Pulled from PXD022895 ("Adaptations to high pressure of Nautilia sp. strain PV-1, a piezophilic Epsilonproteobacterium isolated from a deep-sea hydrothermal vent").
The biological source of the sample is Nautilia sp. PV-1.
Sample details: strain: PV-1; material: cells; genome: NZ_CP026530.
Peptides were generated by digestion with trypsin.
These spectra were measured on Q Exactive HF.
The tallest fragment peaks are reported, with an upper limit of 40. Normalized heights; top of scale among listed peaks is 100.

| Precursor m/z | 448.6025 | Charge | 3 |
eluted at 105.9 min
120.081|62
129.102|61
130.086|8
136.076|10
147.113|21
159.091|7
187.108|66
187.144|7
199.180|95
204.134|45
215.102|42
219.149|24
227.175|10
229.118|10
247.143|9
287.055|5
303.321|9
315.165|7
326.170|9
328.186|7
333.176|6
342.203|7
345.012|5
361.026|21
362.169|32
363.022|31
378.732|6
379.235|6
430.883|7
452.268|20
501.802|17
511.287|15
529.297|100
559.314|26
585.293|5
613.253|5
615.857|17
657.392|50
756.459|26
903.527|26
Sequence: LIDVFVKPVEGK, confident
Formula: C64H106N14O17 | Precursor error: -0.3 ppm | Share of listed intensity explained: 88% | Cleavages seen: 10 of 11 | Measured neutral mass: 1342.786 Da
Fragment ions:
imm(F) 120.081
y1-H2O 129.102
y1-NH3 130.086
y1 147.113
y2-NH3 187.108
a2 199.180
y2 204.134
int(DV) 215.102
int(VF-CO) 219.149
b2 227.175
int(ID) 229.118
int(VF) 247.143
y3-H2O 315.165
int(PVE) 326.170
int(IDV) 328.186
y3 333.176
b3 342.203
int(DVF) 362.169
y7 2+ 378.732
y8 2+ 452.268
y9 2+ 501.802
y5-H2O 511.287
y5 529.297
y10 2+ 559.314
y11 2+ 615.857
y6 657.392
y7 756.459
y8 903.527